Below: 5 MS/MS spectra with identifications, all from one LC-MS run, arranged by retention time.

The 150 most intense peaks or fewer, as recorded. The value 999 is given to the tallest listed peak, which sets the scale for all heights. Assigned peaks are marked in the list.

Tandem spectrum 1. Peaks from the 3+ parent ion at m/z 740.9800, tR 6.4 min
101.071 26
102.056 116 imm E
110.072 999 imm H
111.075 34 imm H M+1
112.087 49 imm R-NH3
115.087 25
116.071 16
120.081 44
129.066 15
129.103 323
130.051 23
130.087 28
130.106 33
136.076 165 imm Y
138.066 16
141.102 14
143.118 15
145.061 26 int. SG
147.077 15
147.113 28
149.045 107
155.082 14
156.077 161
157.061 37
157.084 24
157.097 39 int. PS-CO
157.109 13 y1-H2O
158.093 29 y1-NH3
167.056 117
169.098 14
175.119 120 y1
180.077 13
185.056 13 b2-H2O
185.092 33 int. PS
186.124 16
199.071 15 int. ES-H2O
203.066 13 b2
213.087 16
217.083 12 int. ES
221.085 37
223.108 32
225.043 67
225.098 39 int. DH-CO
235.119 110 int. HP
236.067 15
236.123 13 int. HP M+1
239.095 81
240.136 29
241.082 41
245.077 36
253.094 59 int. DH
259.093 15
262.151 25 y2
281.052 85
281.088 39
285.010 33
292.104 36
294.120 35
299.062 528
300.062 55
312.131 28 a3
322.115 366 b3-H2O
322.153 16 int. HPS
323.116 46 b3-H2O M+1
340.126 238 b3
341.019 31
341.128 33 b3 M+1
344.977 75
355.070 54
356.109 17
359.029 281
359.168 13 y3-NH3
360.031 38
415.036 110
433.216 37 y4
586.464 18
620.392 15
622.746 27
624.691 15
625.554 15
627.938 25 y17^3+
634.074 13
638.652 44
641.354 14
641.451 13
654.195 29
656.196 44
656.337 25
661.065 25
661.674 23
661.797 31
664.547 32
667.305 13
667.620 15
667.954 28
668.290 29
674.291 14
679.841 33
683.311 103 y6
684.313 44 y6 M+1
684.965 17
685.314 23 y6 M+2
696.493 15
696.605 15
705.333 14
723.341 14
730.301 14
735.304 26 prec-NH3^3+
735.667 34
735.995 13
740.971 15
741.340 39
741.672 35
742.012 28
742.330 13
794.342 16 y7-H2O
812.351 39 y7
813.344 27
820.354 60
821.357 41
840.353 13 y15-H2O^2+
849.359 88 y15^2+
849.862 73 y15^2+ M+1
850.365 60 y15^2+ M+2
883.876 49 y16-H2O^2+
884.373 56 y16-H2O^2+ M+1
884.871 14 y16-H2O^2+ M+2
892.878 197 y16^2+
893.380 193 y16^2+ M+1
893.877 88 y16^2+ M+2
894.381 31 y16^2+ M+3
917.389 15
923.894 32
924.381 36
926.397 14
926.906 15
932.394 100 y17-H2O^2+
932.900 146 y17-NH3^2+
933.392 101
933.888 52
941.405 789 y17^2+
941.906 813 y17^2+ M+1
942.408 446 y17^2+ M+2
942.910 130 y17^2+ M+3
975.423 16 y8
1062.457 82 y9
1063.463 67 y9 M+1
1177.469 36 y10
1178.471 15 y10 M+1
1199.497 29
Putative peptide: SDHPSGGSYRDSYESYGNSR (confidence 99%)
Monoisotopic mass: 2219.9104 Da
Share of listed intensity explained: 61%

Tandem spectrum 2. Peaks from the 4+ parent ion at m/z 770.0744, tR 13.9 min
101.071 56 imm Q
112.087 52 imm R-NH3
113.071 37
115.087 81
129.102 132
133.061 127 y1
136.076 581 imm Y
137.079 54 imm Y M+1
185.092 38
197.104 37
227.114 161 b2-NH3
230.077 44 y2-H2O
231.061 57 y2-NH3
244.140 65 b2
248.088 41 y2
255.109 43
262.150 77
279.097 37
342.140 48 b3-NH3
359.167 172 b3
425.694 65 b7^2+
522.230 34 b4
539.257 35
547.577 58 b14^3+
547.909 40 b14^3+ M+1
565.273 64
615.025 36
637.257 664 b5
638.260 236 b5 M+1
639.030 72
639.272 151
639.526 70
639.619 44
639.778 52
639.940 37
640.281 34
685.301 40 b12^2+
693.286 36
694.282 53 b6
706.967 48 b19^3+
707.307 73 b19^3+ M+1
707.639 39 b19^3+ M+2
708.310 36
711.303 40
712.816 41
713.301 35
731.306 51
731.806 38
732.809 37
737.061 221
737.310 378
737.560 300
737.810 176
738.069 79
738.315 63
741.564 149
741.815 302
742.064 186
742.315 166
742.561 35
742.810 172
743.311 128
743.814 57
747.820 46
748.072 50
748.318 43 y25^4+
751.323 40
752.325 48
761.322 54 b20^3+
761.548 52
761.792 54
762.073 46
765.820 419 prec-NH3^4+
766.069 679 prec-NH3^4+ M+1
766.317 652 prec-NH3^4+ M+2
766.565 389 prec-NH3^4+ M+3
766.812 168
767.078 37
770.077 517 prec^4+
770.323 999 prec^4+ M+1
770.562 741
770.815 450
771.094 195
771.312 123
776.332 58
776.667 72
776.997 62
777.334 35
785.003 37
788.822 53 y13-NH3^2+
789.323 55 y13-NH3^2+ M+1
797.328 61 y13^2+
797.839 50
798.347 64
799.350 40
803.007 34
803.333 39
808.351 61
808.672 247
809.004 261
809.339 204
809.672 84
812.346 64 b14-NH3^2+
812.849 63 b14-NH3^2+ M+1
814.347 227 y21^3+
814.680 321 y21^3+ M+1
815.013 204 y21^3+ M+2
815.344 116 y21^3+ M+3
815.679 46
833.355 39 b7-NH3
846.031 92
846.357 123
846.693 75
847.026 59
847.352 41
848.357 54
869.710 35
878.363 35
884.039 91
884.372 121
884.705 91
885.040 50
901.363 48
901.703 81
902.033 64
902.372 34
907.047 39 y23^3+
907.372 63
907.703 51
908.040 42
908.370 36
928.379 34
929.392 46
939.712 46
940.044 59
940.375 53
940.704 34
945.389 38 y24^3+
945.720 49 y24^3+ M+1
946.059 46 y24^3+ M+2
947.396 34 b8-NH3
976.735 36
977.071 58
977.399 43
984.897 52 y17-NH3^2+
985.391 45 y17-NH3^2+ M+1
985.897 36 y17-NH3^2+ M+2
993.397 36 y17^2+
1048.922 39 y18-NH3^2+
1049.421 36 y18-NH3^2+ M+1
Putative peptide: SRDYN(deam)GRNQGGYDRYSGGNYRDNYDN (confidence 99%)
Monoisotopic mass: 3076.2680 Da
Share of listed intensity explained: 48%
Taxon: Homo sapiens

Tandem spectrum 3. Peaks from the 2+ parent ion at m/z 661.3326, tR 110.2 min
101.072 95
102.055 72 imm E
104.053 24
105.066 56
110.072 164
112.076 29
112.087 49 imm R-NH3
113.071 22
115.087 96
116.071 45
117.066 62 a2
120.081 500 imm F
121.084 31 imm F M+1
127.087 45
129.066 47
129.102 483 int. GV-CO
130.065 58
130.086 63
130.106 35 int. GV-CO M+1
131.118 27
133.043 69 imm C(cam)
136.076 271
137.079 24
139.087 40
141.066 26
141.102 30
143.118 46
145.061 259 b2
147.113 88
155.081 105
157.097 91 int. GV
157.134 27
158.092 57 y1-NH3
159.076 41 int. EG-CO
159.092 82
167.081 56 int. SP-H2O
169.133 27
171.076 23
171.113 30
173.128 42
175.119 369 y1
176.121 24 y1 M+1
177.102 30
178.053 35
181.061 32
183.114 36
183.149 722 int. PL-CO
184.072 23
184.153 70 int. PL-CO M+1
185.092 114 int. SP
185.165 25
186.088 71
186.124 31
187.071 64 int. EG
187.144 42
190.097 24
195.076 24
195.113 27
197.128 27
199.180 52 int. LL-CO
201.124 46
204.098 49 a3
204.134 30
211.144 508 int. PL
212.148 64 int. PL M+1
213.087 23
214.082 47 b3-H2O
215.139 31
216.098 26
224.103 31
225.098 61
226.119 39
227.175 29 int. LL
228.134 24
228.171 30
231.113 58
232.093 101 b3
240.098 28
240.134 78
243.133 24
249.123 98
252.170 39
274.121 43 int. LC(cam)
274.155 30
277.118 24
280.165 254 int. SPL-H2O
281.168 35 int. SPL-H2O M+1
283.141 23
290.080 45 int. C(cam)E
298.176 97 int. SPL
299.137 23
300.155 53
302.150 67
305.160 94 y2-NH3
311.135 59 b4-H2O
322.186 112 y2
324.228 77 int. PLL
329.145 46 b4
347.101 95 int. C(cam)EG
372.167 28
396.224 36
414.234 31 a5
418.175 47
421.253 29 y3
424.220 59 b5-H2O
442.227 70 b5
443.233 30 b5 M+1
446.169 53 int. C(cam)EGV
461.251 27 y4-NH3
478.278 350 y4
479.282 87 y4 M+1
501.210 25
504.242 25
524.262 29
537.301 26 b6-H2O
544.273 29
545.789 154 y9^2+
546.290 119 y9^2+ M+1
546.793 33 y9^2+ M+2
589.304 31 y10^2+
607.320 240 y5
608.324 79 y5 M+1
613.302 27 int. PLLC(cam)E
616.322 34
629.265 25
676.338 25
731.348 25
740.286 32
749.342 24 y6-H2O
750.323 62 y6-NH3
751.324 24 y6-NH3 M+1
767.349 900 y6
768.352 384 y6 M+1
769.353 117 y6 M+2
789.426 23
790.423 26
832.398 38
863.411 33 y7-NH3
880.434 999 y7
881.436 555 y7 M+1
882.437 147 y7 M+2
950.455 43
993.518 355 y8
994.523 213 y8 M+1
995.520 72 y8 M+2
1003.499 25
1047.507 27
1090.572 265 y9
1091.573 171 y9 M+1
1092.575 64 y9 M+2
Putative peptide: SGSPLLC(cam)EGVFR (confidence 99%)
Monoisotopic mass: 1320.6496 Da
Share of listed intensity explained: 76%
Taxon: Homo sapiens

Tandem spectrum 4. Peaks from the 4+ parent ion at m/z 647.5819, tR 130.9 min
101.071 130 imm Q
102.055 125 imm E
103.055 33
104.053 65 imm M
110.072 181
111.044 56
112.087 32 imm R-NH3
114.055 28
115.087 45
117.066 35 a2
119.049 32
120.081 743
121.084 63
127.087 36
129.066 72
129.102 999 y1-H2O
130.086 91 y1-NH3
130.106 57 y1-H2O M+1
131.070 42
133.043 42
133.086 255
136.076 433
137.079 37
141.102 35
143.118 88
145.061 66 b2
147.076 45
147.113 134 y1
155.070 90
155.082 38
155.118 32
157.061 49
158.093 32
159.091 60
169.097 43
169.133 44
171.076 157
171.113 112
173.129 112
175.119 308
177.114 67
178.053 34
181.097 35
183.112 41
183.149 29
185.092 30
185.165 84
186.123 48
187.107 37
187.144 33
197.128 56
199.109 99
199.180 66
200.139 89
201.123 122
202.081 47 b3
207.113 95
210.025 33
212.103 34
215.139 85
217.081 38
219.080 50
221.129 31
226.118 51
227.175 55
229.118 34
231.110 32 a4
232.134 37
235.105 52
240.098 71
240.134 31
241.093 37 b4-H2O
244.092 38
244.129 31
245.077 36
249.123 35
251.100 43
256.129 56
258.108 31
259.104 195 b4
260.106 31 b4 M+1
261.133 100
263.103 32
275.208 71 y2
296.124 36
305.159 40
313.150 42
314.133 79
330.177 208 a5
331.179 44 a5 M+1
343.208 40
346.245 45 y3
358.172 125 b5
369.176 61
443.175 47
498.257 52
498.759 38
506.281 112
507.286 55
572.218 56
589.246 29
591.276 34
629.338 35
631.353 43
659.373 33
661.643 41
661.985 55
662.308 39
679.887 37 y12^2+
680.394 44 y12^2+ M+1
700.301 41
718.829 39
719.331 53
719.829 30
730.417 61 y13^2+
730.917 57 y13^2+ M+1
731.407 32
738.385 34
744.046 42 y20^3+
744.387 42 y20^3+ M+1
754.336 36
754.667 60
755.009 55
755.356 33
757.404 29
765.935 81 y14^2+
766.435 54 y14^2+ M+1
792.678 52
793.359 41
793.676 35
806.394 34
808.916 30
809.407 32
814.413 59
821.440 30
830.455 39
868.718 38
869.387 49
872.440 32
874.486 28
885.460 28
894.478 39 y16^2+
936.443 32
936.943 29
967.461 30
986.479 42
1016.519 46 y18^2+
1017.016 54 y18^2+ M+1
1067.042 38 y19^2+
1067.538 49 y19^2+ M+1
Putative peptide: SGGGVPTDEEQATGLEREIMLAAKK (confidence 90%)
Monoisotopic mass: 2586.2959 Da
Share of listed intensity explained: 30%
Taxon: Homo sapiens

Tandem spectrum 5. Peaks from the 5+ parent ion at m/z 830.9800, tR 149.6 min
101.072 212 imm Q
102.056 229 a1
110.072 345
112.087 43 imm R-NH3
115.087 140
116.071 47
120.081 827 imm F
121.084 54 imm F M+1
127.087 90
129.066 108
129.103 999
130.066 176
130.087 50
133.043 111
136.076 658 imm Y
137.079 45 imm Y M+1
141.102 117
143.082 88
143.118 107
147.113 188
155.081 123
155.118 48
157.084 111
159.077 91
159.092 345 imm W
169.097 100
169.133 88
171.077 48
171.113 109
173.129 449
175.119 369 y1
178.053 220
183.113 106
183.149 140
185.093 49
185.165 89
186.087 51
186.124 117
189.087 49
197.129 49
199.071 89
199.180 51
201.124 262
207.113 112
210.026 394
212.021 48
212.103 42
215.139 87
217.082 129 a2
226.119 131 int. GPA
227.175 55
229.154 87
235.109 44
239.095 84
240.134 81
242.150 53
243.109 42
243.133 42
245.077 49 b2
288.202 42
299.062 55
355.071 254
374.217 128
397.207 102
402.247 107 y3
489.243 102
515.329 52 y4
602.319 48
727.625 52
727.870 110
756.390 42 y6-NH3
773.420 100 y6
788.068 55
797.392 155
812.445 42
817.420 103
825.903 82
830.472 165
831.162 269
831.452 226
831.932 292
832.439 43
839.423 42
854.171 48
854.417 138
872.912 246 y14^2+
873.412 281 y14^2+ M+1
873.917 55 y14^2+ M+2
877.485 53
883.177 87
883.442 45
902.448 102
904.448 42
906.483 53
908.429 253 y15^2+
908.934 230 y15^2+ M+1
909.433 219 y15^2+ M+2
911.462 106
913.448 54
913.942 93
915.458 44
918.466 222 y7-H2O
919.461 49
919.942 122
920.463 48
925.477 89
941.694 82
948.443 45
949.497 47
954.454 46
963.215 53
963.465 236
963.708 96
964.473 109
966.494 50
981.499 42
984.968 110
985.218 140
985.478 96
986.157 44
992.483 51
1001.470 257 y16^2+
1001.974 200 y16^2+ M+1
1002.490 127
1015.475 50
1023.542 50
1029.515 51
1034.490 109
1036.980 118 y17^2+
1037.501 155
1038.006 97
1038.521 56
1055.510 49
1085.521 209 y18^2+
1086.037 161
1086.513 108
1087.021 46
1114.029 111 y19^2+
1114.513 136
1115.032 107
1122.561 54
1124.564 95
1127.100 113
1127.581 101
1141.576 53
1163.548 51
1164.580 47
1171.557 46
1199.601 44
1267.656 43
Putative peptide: EDEDNKKDDGISFSNQTGPAWAGSERDYTYEELLNR as its M+1 isotope (confidence 90%)
Monoisotopic mass: 4148.8472 Da
Share of listed intensity explained: 31%
Taxon: Homo sapiens

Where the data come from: The origin of the sample is Homo sapiens. Fragmentation = HCD.